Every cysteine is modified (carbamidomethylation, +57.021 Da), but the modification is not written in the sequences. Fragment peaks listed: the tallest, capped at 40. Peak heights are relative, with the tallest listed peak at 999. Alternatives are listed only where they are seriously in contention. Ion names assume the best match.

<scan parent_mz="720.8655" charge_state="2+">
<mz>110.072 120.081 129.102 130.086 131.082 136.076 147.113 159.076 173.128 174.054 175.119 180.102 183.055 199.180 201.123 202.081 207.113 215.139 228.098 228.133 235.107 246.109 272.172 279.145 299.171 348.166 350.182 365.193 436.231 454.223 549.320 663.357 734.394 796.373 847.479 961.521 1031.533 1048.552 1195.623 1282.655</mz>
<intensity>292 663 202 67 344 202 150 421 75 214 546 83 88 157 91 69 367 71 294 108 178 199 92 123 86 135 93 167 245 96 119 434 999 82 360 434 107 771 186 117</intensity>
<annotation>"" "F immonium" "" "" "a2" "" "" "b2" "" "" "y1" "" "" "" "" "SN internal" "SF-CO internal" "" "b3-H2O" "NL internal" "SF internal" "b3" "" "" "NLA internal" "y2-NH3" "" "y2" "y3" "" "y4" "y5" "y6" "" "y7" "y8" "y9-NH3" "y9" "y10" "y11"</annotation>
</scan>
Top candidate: SASFSNLANLAW[+3.9949]R (confidence 90%)
Chemical formula: C63H97N19O20; Monoisotopic mass: 1439.7157 Da; Error: +0.5 ppm; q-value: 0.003; Neutral mass: 1439.716 Da; Order not fixed by the main ion series: S1-A2

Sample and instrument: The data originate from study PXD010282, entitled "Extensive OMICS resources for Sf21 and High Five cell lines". The study covers Spodoptera frugiperda and Trichoplusia ni. Sample conditions: strain: Sf21; material: cells; extract: tryptic peptides, high pH reversed-phase prefractionated; method: MaxQuant Andromeda peak list, HCD FTMS. Peptides were generated by digestion with trypsin. Fragment peaks have been charge-reduced to 1+ wherever their charge could be determined.